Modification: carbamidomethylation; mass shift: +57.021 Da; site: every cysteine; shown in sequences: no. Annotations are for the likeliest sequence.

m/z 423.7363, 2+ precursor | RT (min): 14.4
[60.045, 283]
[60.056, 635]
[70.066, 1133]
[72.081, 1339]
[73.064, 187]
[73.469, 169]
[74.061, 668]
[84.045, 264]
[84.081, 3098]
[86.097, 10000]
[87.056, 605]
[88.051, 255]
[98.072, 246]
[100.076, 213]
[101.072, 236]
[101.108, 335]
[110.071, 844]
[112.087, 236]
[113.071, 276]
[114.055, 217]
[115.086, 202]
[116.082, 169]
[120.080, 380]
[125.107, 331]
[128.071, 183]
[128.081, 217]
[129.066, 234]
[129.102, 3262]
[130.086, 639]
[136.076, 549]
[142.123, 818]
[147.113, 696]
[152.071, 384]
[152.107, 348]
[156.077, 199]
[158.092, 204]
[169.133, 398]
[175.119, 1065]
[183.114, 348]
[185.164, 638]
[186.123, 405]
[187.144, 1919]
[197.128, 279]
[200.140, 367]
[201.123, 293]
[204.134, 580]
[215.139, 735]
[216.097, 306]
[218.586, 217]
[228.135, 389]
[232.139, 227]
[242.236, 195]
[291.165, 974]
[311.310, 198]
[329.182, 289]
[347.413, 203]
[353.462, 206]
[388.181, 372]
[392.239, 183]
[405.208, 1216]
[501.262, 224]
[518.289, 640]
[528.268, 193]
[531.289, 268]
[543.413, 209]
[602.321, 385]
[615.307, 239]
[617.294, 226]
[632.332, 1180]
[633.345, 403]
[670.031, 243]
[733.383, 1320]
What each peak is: y1 +K at 147.113, y2 +G at 204.134, y3 +S at 291.165, y4 +N at 405.208, y5 +I at 518.289, y6 +N at 632.332, y7 +T at 733.383, b2 +LT at 215.139, b3 +N at 329.182, y1-H2O at 129.102, y1-NH3 at 130.086, y2-H2O at 186.123, y4-NH3 at 388.181, y5-NH3 at 501.262, y6-NH3 at 615.307, b2-H2O at 197.128, a2 at 187.144, internal NI-CO at 200.140, internal TN at 216.097, internal NI at 228.135, imm S at 60.045, imm T at 74.061, imm K-NH3 at 84.081, imm L/I at 86.097, imm N at 87.056, imm K at 101.108
Potential peptides:
#1 LTNINSGK - 99%
Mods: none | Formula: C35H63N11O13 | Calculated mass: 845.4607 Da | Explained intensity: 65% | Backbone bonds with an ion: 7 of 7 | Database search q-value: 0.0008 | Protein match: Glycosyl hydrolase family 25 (HMP0721_0693, E6MFB0) | Residues: 298-305 | Measured neutral mass: 845.458 Da

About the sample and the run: The study's record names Anaerostipes caccae and Pseudoramibacter alactolyticus. Recorded for this sample: material: cells; time: mid-exponential phase. The protein sample was treated with trypsin for digestion. Fragmentation was carried out by HCD, with Q Exactive as the instrument.